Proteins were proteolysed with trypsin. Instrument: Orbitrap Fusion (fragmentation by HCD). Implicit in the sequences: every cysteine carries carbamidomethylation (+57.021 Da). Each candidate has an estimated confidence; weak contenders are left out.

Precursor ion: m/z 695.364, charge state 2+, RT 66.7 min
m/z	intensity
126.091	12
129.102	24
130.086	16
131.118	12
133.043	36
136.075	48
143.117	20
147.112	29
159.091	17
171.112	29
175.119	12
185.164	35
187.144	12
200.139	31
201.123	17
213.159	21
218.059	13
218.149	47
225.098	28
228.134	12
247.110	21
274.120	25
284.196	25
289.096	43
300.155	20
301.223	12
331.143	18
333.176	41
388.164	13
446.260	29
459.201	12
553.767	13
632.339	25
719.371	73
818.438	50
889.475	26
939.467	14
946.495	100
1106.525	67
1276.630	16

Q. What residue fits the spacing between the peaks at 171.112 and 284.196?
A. Between the peaks lies a gap of 113.084, matching leucine or isoleucine (L/I), for which the residue mass is 113.084.

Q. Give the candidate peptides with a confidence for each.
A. LGLCGAVSWLDAK (confidence 0.99)

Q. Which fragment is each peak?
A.
946.495: y9
719.371: y6
1106.525: y10
818.438: y7
218.149: y2
289.096: internal-CGA
333.176: y3
133.043: Imm-C(cam)
200.139: y2-H2O
446.260: y4
171.112: b2
147.112: y1
889.475: y8
274.120: internal-LC
632.339: y5
284.196: b3
129.102: y1-H2O
300.155: internal-LDA
143.117: a2
331.143: internal-GLC
201.123: y2-NH3
159.091: Imm-W
130.086: y1-NH3
1276.630: y12
218.059: internal-CG
388.164: internal-GLCG
553.767: y10^2+
228.134: internal-GAV

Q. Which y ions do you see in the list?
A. y1, y2, y3, y4, y5, y6, y7, y8, y9, y10 and y12.

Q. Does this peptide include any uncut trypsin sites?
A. No, none.